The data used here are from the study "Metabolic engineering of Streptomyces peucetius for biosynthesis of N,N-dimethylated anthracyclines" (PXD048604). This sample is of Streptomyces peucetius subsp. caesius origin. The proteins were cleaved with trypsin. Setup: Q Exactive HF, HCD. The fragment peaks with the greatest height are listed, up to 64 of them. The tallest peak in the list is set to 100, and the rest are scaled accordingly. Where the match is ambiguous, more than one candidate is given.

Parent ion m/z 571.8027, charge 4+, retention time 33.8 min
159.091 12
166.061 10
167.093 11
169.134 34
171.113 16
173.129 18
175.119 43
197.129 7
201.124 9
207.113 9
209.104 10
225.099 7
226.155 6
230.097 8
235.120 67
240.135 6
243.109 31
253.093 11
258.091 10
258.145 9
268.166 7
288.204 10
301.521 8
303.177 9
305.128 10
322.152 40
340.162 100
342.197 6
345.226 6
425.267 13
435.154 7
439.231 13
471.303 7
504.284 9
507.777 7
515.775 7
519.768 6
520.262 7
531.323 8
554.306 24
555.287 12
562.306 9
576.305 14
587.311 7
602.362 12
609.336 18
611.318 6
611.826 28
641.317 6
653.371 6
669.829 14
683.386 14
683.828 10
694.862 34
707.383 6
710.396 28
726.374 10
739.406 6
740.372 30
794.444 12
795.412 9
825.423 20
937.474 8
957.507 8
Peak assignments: 243.11 -> y2 +HS, 340.16 -> y3 +P, 439.23 -> y4 +V, 609.34 -> y6 +AV, 171.11 -> b2 +IG, 258.15 -> b3 +S, 707.38 -> b8, 507.78 -> b10²⁺ +LH[+57.0215], 576.31 -> b11²⁺ +H, 611.83 -> b12²⁺ +A, 740.37 -> b14²⁺ +PC[+57.0215], 225.10 -> y2-H2O, 322.15 -> y3-H2O, 240.14 -> b3-H2O, 268.17 -> int(PVA)
Leading candidate: IGSVAHAALH[+57.0215]HAPC[+57.0215]PVAVVPHS - 55%; IGSVAHAALHH[+57.0215]APC[+57.0215]PVAVVPHS - 10%